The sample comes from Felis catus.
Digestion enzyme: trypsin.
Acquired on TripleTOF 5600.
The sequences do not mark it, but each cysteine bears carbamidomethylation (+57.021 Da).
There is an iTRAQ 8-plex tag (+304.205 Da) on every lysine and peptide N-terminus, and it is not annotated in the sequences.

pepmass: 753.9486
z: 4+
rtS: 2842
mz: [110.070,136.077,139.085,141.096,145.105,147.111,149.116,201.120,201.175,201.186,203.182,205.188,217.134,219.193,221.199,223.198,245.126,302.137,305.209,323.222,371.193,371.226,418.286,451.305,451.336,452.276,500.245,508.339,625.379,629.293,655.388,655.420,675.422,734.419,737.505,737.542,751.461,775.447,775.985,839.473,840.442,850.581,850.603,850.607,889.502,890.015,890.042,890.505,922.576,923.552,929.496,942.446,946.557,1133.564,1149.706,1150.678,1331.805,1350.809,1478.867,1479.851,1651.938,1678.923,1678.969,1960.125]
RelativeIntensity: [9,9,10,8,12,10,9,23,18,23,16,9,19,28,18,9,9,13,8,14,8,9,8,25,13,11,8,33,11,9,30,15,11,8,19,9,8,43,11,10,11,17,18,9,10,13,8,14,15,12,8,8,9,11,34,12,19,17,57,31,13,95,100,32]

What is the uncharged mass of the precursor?
3011.765 Da. Working: subtract the proton mass 1.00728 from the m/z, then multiply by 4.

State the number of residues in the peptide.
Residues: 20.

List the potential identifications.
  KIPSDVTEAEVISLGLPFGK | confident

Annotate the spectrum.
y2 (508.339) | y3 (655.420) | y6 (922.576) | b1 (737.505) | b2 (850.603) | b5 (1149.706) | b7++ (675.422) | b8 (1478.867) | b9++ (775.447) | b10 (1678.969) | b11++ (889.502) | y15-H2O++ (923.552) | b7-H2O (1331.805) | b13-H2O (1960.125) | internal SDV (302.137) | internal ISLG (371.226)

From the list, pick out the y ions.
y2, y3 and y6.

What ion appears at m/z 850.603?
The peak at m/z 850.603 is assigned to b2, which represents the first 2 residues (KI), charge 1+.

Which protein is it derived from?
RRM domain-containing protein (PTBP3, A0ABI7WFX2), residues 63 to 82.